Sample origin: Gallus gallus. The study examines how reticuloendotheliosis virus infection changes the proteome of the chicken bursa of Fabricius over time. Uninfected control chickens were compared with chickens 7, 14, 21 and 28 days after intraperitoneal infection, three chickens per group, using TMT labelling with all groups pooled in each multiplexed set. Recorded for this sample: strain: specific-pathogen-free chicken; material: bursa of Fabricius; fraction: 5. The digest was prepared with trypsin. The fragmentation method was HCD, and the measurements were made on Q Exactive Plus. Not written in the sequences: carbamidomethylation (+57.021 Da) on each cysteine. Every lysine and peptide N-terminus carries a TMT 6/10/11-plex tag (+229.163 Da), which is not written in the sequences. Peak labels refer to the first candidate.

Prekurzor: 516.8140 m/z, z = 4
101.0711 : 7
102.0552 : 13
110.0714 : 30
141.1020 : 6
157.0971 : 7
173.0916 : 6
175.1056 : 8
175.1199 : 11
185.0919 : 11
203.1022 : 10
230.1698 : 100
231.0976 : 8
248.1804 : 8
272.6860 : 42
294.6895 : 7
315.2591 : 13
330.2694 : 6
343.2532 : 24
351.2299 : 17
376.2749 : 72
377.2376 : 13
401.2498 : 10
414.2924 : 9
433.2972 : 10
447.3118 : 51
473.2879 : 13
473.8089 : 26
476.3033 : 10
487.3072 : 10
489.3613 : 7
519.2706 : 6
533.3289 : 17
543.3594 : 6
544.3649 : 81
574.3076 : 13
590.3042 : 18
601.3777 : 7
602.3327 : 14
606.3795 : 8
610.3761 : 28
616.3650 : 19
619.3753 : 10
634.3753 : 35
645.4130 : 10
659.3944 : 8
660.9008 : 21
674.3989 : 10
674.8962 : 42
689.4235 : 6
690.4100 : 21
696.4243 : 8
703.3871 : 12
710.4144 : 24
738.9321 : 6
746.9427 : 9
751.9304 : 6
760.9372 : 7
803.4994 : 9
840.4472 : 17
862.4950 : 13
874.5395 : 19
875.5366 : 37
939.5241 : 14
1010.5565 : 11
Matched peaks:
230.1698 intact tag
544.3649 y3
376.2749 y1
447.3118 y2
674.8962 b8^2+
272.6860 y3^2+
634.3753 b4
610.3761 b7^2+
710.4144 b9^2+
616.3650 b4-H2O
533.3289 b3
602.3327 internal DKE
473.2879 internal DK
102.0552 immonium E
377.2376 b1
476.3033 b2
487.3072 internal KE
645.4130 y4
606.3795 a4
659.3944 y8^2+
157.0971 internal VG
760.9372 b10^2+
751.9304 b10-H2O^2+
173.0916 internal AT
Sequences that fit: {"FVGTIDKEATPAK": "99%"}
Formula: C86[13C]12H161N18[15N]3O26
Monoisotopic mass: 2063.2235 Da
Order not shown by the fragments: D6-K7